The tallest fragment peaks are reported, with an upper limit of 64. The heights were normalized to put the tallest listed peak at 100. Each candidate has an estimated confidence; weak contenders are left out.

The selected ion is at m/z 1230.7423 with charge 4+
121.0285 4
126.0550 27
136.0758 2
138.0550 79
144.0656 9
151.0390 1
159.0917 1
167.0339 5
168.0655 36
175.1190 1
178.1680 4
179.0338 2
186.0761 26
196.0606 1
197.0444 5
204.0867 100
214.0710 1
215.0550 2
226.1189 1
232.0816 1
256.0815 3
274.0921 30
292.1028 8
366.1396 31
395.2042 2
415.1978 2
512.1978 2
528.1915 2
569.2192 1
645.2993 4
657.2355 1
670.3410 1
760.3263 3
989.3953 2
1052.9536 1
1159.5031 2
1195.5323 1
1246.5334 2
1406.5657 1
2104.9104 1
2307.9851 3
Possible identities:
- LDWLGNC(cam)SGLNDDSYGYR plus an N-glycan near 2815 Da; its composition is open, 90%
Peak assignments: 175.12 y1 | 395.20 y3 | 645.30 y5 | 760.33 y6 | 989.40 y8 | 1159.50 y10 | 1246.53 y11 | 1406.57 y12 | 415.20 b3 | 138.06 HexNAc fragment oxonium | 144.07 HexNAc fragment oxonium | 168.07 HexNAc-2H2O oxonium | 186.08 HexNAc-H2O oxonium | 204.09 HexNAc oxonium | 274.09 NeuAc-H2O oxonium | 292.10 NeuAc oxonium | 366.14 HexHexNAc oxonium | 512.20 HexHexNAcFuc oxonium | 528.19 Hex2HexNAc oxonium | 657.24 HexHexNAcNeuAc oxonium | 1052.95 Y0^2+ | 2104.91 Y0 | 2307.99 Y1 | 136.08 imm Y | 159.09 imm W

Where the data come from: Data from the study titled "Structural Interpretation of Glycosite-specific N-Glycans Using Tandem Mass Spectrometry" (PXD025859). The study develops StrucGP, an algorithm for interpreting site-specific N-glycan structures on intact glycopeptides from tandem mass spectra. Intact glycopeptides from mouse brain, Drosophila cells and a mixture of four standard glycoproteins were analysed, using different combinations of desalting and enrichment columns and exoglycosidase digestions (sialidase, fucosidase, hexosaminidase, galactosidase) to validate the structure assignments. Experimental condition: organism: Mus musculus; material: brain; treatment: untreated; extract: C18 desalting, MAX then HILIC glycopeptide enrichment. Proteolysis: trypsin. Fragmentation by HCD; spectra measured on Orbitrap Fusion Lumos.